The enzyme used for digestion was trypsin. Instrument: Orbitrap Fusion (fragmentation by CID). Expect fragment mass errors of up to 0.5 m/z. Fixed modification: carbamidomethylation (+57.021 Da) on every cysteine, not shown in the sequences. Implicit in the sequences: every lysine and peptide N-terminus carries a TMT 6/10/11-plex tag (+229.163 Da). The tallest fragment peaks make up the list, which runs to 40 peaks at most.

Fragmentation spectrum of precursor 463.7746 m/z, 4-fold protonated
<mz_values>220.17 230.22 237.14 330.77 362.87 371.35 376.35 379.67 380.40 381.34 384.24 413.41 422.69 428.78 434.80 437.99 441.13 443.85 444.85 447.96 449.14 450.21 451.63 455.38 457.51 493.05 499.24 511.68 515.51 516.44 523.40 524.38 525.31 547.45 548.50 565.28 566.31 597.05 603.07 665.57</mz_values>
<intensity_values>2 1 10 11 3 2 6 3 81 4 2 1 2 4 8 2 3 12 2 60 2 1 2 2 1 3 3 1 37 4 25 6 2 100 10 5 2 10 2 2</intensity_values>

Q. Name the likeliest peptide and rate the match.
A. FKM(ox)PDVHFK (confidence 99%)

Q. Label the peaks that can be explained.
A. 330.77: y3++; 376.35: y1; 380.40: y4++; 523.40: y2; 524.38: y2 13C; 547.45: b5++; 597.05: b6++; 665.57: b7++